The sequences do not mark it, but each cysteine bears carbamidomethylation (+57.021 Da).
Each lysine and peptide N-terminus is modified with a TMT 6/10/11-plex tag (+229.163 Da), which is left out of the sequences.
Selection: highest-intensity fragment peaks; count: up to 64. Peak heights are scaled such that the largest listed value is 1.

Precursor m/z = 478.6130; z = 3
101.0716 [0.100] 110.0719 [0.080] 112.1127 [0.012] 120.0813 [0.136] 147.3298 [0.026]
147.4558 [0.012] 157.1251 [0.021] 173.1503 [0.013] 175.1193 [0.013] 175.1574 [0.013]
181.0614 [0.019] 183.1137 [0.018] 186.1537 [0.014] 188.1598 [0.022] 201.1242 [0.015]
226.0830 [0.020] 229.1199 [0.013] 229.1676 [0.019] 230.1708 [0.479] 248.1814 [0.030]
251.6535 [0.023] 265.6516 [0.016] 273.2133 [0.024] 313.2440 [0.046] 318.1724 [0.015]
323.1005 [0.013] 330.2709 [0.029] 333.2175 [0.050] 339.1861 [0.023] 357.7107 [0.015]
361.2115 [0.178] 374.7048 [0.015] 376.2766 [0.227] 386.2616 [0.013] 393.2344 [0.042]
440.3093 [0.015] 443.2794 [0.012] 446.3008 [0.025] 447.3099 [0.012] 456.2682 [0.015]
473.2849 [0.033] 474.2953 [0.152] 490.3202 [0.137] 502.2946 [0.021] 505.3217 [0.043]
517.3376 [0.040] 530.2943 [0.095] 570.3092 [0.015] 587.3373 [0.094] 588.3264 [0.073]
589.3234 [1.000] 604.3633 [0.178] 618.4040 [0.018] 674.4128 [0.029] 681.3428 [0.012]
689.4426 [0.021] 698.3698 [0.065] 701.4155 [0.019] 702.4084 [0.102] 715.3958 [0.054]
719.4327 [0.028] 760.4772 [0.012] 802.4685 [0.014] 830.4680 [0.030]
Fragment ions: y1 +K = 376.2766, y2 +N = 490.3202, y3 +N = 604.3633, b1 +M = 361.2115, b2 +L = 474.2953, b3 +D = 589.3234, b4 +L = 702.4084, b5 +Q = 830.4680, y3-17 = 587.3373, y4-17 = 715.3958, a1 = 333.2175, a2 = 446.3008, a4 = 674.4128, a5 = 802.4685, internal-LD-28 = 201.1242, internal-LD = 229.1199, immonium Q = 101.0716, tag ion = 230.1708
Best candidate: MLDLQNNK (confident)
Mods: only the fixed ones | Molecular formula: C56[13C]8H110N14[15N]2O18S | Monoisotopic mass: 1432.8114 Da | Error: +4.0 ppm | Matched intensity: 69% | Species: Homo sapiens

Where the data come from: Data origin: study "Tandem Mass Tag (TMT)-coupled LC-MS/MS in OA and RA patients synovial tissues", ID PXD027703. The biological material was derived from Homo sapiens. Quantitative proteomics comparing synovial tissue from rheumatoid arthritis and osteoarthritis patients undergoing joint replacement. Patient samples were pooled into three groups per disease, TMT-labelled, combined into one multiplex and fractionated by high pH reversed phase; each run is one fraction of the mixed sample. Conditions of this sample: run type: fraction series; material: synovial tissue; mixed groups: rheumatoid arthritis pools and osteoarthritis pools; extract: high pH reversed-phase peptide fraction. The enzyme used for digestion was trypsin. Run on Q Exactive, fragmented with HCD.